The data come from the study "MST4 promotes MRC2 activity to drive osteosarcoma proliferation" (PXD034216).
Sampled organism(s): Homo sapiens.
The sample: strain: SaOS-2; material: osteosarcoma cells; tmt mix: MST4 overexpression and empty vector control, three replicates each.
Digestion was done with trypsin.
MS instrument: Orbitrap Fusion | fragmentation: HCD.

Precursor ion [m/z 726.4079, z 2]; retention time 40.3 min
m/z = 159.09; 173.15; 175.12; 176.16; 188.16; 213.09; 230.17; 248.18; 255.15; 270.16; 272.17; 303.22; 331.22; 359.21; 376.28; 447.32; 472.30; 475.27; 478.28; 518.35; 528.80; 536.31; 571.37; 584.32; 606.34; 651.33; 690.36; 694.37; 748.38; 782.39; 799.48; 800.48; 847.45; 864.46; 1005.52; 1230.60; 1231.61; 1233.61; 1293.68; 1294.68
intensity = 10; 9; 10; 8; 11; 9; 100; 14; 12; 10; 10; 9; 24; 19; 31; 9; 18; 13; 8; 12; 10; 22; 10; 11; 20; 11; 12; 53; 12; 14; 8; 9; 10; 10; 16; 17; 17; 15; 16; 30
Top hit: [+229.1629]-TGSIC[+57.0215]WAAK[+229.1629] (0.99)
Mods: a TMT 6/10/11-plex tag on the N-terminus, carbamidomethylation on C5 and a TMT 6/10/11-plex tag on K9
Elemental formula: C59[13C]8H108N14[15N]2O17S
Share of listed intensity explained: 33%
Bonds covered: 6 of 8
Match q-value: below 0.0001
Residues the ladder does not order: G2-S3
Peak assignments: immonium W at 159.09; tag ion at 230.17; a1 at 303.22; b1 at 331.22; y1 at 376.28; b3 at 475.27; y3 at 518.35; b5 at 748.38; y5 at 864.46